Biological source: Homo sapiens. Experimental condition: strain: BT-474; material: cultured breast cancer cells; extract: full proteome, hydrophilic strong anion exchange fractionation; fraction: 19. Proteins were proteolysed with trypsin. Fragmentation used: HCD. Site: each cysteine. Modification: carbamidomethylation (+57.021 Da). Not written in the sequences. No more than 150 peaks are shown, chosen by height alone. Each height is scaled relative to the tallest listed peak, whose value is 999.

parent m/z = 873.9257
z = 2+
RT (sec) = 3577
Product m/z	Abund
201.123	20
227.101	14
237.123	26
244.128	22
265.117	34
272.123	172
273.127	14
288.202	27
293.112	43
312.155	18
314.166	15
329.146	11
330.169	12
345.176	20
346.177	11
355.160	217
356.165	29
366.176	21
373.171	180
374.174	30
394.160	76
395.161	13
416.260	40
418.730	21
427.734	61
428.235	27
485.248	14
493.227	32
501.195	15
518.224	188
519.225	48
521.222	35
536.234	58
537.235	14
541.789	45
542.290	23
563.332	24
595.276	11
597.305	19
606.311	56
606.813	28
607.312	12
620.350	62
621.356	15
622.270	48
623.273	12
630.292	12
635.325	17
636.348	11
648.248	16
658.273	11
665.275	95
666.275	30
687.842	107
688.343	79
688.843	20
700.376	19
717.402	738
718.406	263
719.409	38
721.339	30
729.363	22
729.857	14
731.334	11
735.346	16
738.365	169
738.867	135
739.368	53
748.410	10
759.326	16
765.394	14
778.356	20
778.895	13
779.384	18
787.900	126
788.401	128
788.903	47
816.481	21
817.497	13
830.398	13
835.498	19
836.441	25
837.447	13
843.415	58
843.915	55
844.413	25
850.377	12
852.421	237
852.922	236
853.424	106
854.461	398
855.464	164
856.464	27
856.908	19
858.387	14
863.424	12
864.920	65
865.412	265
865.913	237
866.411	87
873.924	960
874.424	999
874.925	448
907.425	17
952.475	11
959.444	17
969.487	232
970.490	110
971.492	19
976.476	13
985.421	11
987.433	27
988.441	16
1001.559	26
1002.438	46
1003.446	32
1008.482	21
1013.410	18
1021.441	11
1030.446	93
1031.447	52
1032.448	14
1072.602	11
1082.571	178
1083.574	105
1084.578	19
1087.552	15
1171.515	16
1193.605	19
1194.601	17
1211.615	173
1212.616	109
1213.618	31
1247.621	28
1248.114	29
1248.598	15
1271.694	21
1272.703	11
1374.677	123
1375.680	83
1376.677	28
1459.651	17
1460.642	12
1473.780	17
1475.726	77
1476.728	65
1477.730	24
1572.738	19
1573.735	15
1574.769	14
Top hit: (carb)-EVTYELDHPGFQIR
Assignment confidence: 0.99
Modifications: carbamylation on the N-terminus
Chemical formula: C78H115N21O25
Backbone bonds with an ion: 13 of 13
Protein: CCR4-NOT transcription complex subunit 1 (CNOT1, A5YKK6)
Species: Homo sapiens
Order taken from the database: none
Annotation:
internal VT	201.123
internal TY-CO	237.123
a2	244.128
internal TY	265.117
b2	272.123
b2 13C	273.127
y2	288.202
internal YE	293.112
a3	345.176
a3 13C	346.177
b3-H2O	355.160
b3-H2O 13C	356.165
internal LDH	366.176
b3	373.171
b3 13C	374.174
internal TYE	394.160
internal TYE 13C	395.161
y3	416.260
y7^2	427.734
y7^2 13C	428.235
y8^2	485.248
internal VTYE	493.227
b4-H2O	518.224
b4-H2O 13C	519.225
internal YELD	521.222
b4	536.234
b4 13C	537.235
y9^2	541.789
y9^2 13C	542.290
y4	563.332
y10-H2O^2	597.305
y10^2	606.311
y10^2 13C	606.813
y10^2 13C2	607.312
y5	620.350
y5 13C	621.356
b5	665.275
b5 13C	666.275
y11^2	687.842
y11^2 13C	688.343
y11^2 13C2	688.843
y6-NH3	700.376
y6	717.402
y6 13C	718.406
y6 13C2	719.409
y12-H2O^2	729.363
y12^2	738.365
y12^2 13C	738.867
y12^2 13C2	739.368
b6	778.356
y13-H2O^2	778.895
y13-NH3^2	779.384
y13^2	787.900
y13^2 13C	788.401
y13^2 13C2	788.903
y7	854.461
y7 13C	855.464
y7 13C2	856.464
precursor-H2O^2	864.920
precursor-NH3^2	865.412
precursor-NH3^2 13C	865.913
precursor-NH3^2 13C2	866.411
precursor^2	873.924
precursor^2 13C	874.424
precursor^2 13C2	874.925
y8	969.487
y8 13C	970.490
y8 13C2	971.492
b8	1030.446
b8 13C	1031.447
b8 13C2	1032.448
y9	1082.571
y9 13C	1083.574
y9 13C2	1084.578
y10-H2O	1193.605
y10-H2O 13C	1194.601
y10	1211.615
y10 13C	1212.616
y10 13C2	1213.618
y11	1374.677
y11 13C	1375.680
y11 13C2	1376.677
b12	1459.651
y12	1475.726
y12 13C	1476.728
y12 13C2	1477.730
b13	1572.738
b13 13C	1573.735